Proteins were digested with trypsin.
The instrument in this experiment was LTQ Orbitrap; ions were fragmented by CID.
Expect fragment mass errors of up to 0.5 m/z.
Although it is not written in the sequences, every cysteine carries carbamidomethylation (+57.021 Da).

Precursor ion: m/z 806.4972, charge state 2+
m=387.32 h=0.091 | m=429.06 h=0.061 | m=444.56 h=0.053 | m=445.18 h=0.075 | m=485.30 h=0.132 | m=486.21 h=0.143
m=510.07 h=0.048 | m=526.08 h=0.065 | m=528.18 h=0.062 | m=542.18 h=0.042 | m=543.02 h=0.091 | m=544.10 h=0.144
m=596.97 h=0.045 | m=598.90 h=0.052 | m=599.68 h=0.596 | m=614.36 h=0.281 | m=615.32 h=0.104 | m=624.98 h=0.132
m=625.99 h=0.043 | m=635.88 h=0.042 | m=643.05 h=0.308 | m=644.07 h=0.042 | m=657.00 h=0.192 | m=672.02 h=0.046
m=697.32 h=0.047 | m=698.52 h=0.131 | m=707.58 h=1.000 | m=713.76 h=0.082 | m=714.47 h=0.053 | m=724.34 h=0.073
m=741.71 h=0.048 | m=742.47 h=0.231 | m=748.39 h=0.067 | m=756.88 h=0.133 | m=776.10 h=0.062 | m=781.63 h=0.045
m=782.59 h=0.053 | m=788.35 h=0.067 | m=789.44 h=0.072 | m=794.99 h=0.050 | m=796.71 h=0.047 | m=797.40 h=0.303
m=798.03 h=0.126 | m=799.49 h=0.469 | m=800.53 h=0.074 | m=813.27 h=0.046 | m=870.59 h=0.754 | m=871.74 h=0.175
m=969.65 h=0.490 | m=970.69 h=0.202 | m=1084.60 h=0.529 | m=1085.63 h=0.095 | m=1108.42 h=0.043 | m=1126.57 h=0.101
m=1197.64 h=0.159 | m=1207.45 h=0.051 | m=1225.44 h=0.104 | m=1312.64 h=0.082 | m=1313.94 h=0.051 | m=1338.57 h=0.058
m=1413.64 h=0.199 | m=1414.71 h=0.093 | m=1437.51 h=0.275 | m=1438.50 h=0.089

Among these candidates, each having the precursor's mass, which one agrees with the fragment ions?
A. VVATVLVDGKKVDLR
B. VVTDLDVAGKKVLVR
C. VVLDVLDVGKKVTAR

The answer is B. Looking at matched b and y ions, we get 6 for A, 24 for B and 6 for C.

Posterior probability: 0.99
Peak annotations:
707.58	y(13)^2
870.59	y(8)
599.68	y(11)^2
1084.60	y(10)
969.65	y(9)
799.49	y(7)
643.05	b(6)
797.40	precursor-H2O^2
614.36	y(5)
742.47	y(6)
970.69	y(9) M+1
1413.64	y(13)
657.00	y(12)^2
871.74	y(8) M+1
1197.64	y(11)
486.21	y(4)
756.88	y(14)^2
485.30	y(9)^2
698.52	y(13)-H2O^2
1225.44	b(12)
1126.57	b(11)
1085.63	y(10) M+1
1414.71	y(13) M+1
387.32	y(3)
543.02	y(10)^2
1312.64	y(12)
800.53	y(7) M+1
528.18	b(5)
1338.57	b(13)
782.59	y(7)-NH3
510.07	b(5)-H2O
813.27	b(8)
1108.42	b(11)-H2O
644.07	b(6) M+1